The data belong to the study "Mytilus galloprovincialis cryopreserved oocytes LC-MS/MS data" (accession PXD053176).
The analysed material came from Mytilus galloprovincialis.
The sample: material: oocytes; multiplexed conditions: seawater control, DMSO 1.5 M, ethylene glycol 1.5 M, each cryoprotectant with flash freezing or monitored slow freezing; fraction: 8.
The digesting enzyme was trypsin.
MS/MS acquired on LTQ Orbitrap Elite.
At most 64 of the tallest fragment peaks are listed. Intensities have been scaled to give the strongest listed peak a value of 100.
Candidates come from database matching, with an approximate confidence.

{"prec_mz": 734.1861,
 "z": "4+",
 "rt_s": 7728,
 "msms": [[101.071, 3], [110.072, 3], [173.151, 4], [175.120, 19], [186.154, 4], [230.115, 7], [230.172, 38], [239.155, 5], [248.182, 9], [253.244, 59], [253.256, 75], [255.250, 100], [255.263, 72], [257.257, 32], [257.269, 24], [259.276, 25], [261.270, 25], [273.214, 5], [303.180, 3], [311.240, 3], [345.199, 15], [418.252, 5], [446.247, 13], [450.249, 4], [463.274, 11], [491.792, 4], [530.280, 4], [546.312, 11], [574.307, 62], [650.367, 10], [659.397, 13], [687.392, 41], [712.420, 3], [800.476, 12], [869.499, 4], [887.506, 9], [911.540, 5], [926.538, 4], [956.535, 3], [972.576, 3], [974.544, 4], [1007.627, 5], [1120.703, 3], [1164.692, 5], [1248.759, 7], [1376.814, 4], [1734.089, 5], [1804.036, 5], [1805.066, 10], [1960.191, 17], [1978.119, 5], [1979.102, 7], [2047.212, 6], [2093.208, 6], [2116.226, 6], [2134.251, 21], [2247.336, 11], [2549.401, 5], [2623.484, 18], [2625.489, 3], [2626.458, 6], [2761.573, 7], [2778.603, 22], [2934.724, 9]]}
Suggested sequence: [+229.1629]-DTQLISSPEK[+229.1629]QQLK[+229.1629]SIFQR
Confidence: high, 99%
Other possibilities: nothing close
Monoisotopic mass: 2932.6954 Da
Precursor error: +6.8 ppm
Share of listed intensity explained: 37%
Cleavages seen: 15 of 18
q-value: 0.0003
Identified fragments:
101.07	immonium Q
175.12	y1
230.17	cleaved tag
303.18	y2
345.20	b1
418.25	a2
446.25	b2
450.25	y3
546.31	a3
574.31	b3
650.37	y5
659.40	a4
687.39	b4
712.42	internal PEK[+229.1629]Q
800.48	b5
869.50	b6-H2O
887.51	b6
956.54	b7-H2O
974.54	b7
1007.63	y6
1120.70	y7
1248.76	y8
1734.09	y10
1960.19	y12
2047.21	y13
2116.23	y14-H2O
2134.25	y14
2247.34	y15